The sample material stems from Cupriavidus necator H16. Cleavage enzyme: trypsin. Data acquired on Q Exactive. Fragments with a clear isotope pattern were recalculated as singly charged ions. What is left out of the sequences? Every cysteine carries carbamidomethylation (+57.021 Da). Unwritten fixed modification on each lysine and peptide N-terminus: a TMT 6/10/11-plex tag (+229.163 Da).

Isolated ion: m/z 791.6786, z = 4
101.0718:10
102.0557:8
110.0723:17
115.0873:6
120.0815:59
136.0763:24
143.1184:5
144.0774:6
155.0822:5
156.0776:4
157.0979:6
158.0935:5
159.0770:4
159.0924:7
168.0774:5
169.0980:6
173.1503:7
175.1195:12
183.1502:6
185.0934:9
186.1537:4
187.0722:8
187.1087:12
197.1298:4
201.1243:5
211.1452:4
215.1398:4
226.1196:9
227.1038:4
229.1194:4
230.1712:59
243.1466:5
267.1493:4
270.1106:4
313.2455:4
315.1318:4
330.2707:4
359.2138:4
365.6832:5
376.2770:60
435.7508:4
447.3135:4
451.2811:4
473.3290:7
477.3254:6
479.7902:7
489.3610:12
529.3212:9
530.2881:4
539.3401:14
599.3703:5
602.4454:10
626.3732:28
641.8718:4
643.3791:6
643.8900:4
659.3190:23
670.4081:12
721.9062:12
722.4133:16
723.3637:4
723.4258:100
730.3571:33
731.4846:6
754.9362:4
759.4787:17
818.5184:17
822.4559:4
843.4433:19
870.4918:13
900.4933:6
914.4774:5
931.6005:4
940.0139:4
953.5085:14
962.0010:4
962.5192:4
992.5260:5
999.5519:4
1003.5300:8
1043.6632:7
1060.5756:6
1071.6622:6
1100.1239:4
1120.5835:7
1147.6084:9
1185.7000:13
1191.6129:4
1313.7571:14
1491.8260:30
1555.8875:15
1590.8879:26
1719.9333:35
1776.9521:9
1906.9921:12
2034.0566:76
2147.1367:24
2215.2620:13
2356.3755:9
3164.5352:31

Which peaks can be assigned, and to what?
mz,ion
376.2770,y1 +K
539.3401,y2 +Y
626.3732,y3 +S
723.4258,y4 +P
870.4918,y5 +F
435.7508,y5^2
359.2138,b1 +E
659.3190,b4 +GQD
730.3571,b5 +A
843.4433,b6 +I
914.4774,b7 +A
1491.8260,b10 +GYK
1590.8879,b11 +V
1719.9333,b12 +E
1776.9521,b13 +G
953.5085,b14^2 +E
2034.0566,b15 +Q
2147.1367,b16 +L
1147.6084,b17^2 +F
999.5519,y6-H2O
157.0979,internal PS-CO
159.0770,internal DA-CO
185.0934,internal PS
187.0722,internal DA
201.1243,internal VE-CO
229.1194,internal VE
315.1318,internal QDA
101.0718,imm Q
102.0557,imm E
120.0815,imm F
136.0763,imm Y
230.1712,tag ion

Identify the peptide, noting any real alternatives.
EGQDAIAGYKVEGEQLFFPSYK - very high